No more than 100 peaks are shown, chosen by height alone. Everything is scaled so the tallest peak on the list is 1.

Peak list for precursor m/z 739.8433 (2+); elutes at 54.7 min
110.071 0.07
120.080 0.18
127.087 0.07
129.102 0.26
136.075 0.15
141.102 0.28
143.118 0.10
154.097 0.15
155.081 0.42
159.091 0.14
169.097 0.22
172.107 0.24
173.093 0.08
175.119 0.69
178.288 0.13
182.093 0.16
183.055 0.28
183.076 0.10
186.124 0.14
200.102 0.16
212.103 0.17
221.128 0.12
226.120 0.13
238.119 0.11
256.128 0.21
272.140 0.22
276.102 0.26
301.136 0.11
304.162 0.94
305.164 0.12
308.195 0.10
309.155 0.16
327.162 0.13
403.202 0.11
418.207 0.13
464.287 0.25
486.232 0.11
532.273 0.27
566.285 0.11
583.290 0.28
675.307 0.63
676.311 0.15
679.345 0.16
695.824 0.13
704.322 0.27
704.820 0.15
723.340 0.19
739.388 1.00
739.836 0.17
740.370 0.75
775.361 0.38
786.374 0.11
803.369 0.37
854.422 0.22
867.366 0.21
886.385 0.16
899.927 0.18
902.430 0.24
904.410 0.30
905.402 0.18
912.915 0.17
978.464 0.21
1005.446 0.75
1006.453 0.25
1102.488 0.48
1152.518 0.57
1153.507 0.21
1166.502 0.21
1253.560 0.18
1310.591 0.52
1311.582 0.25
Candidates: {"APGTFTEQDLDER": "99%"}
Modifications: none | Calculated monoisotopic mass: 1477.6685 Da | Error: +2.4 ppm | Share of listed intensity explained: 41% | Cleavages seen: 9 of 12 | Measured neutral mass: 1477.672 Da | Stretches of unproven order: A1-P2, Q8-D9, L10-D11
Marked peaks:
120.080	immonium F
127.087	internal PG-28
141.102	a2
155.081	internal PG
169.097	b2
175.119	y1
226.120	b3
238.119	internal PGT-18
256.128	internal PGT
304.162	y2
305.164	y2+i
309.155	b4-18
327.162	b4
532.273	y4
704.322	b7
775.361	y6
886.385	y7-18
904.410	y7
1005.446	y8
1006.453	y8+i
1152.518	y9
1253.560	y10
1310.591	y11

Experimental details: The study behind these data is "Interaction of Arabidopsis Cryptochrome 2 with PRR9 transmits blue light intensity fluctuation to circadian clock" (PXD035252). Derived from Arabidopsis thaliana. Sample details: genotype: PRR9:PRR9-GFP transgenic; material: seedlings; treatment: blue light 40 µmol m-2 s-1; time: 5 h blue light from ZT0 (ZT5); medium: MS medium with 3% sucrose; extract: GFP-Trap immunoprecipitation of PRR9-GFP, on-bead trypsin digest. Protein cleavage by trypsin. Fragmentation by HCD; spectra measured on Orbitrap Fusion Lumos.